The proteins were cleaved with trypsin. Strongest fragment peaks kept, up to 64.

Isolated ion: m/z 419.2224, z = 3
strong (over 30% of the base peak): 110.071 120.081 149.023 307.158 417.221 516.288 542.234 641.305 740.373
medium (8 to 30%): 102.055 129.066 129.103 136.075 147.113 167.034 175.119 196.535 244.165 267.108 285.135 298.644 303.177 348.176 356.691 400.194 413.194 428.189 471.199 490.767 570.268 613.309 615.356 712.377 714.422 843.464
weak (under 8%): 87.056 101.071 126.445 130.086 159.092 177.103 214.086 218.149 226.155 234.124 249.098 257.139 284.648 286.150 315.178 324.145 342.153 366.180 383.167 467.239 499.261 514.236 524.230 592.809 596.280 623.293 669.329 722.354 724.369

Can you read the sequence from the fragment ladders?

The precursor has m/z 419.2224 and charge 3+, which gives a neutral mass of 1254.645 Da.

y ladder, read from the C-terminal end, beginning with water plus a proton (19.018):
y1 175.119: +156.101 = R
y2 303.177: +128.058 = Q
y3 417.221: +114.044 = N
y4 516.288: +99.067 = V
y5 615.356: +99.068 = V
y6 714.422: +99.066 = V
y7 843.464: +129.042 = E
MH+ exceeds the last y ion by 412.19, corresponding to a stretch that the mass alone does not identify

b series from the N-terminal end, starting value H+ (1.007):
b? 129.066: +128.059 = a gap that may be Q, or A + G (this step gives no order)
b? 413.194: +284.128 = a gap that may be F + H (this step gives no order)
b? 542.234: +129.040 = E
b? 641.305: +99.071 = V
b? 740.373: +99.068 = V

Sequence with mass gaps: <128.059><284.128>EVVVNQR.

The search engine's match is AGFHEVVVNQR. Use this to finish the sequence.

128.059 = AG (calculated 128.059)
284.128 = FH (calculated 284.127)
Total: 1254.647 Da calculated, 1254.645 Da from the precursor.

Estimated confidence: secure
Peaks accounted for: 417.22 = y3, 516.29 = y4, 641.31 = b6, 542.23 = b5, 740.37 = b7, 120.08 = imm F, 110.07 = imm H, 615.36 = y5, 843.46 = y7, 175.12 = y1, 714.42 = y6, 400.19 = y3-NH3, 303.18 = y2, 613.31 = a6, 712.38 = a7, 413.19 = b4, 267.11 = int(HE), 471.20 = int(GFHE), 129.07 = b2, 490.77 = y8^2, 102.06 = imm E, 285.14 = int(FH), 499.26 = y4-NH3, 101.07 = a2, 286.15 = y2-NH3, 342.15 = int(GFH), 623.29 = b6-H2O, 249.10 = int(HE-H2O), 592.81 = y10^2, 257.14 = int(FH-CO), 524.23 = b5-H2O, 87.06 = imm N, 722.35 = b7-H2O